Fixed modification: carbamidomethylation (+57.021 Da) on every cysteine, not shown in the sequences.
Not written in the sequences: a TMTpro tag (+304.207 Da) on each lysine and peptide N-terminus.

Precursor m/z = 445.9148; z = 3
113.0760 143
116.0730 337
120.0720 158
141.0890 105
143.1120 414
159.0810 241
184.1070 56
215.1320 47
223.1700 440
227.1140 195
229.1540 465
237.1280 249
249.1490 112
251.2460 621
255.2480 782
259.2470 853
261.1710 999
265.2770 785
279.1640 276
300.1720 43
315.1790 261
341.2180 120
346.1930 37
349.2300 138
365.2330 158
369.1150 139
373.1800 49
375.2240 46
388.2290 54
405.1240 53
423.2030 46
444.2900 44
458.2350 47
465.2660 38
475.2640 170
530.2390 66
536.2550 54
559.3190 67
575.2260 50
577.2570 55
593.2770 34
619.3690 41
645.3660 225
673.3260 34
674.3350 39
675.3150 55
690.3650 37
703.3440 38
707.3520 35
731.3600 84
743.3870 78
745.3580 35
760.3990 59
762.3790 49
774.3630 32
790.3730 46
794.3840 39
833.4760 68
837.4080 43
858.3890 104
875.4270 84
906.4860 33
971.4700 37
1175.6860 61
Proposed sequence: RDDGLSAAAR
Confidence in the match: high
Modified residues: only the fixed ones
Formula: C48[13C]7H95N17[15N]2O19
Calculated monoisotopic mass: 1334.7227 Da
Mass error: -0.1 ppm
Taxon: Cricetulus griseus
Peaks accounted for:
113.0760 143 ?
116.0730 337 ?
120.0720 158 ?
141.0890 105 ?
143.1120 414 ?
159.0810 241 ?
184.1070 56 ?
215.1320 47 ?
223.1700 440 ?
227.1140 195 ?
229.1540 465 ?
237.1280 249 ?
249.1490 112 ?
251.2460 621 ?
255.2480 782 ?
259.2470 853 ?
261.1710 999 ?
265.2770 785 ?
279.1640 276 ?
300.1720 43 y3-NH3
315.1790 261 ?
341.2180 120 ?
346.1930 37 b3(2+)
349.2300 138 ?
365.2330 158 ?
369.1150 139 ?
373.1800 49 ?
375.2240 46 ?
388.2290 54 y4
405.1240 53 ?
423.2030 46 ?
444.2900 44 ?
458.2350 47 y5-NH3
465.2660 38 ?
475.2640 170 y5
530.2390 66 ?
536.2550 54 ?
559.3190 67 b2-NH3
575.2260 50 ?
577.2570 55 ?
593.2770 34 ?
619.3690 41 ?
645.3660 225 y7
673.3260 34 ?
674.3350 39 b3-NH3
675.3150 55 ?
690.3650 37 ?
703.3440 38 ?
707.3520 35 ?
731.3600 84 b4-NH3
743.3870 78 ?
745.3580 35 ?
760.3990 59 y8
762.3790 49 ?
774.3630 32 ?
790.3730 46 ?
794.3840 39 ?
833.4760 68 ?
837.4080 43 ?
858.3890 104 y9-NH3
875.4270 84 y9
906.4860 33 ?
971.4700 37 ?
1175.6860 61 ?

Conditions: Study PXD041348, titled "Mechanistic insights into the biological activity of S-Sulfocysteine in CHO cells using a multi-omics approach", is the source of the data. The analysed material came from Cricetulus griseus. Sample details: run type: fraction series; strain: CHO-K1 GS; material: cells; extract: tryptic peptides, high pH reversed-phase fraction; fraction: fraction 1. Enzyme used for proteolysis: trypsin. Instrument for these spectra: timsTOF Pro.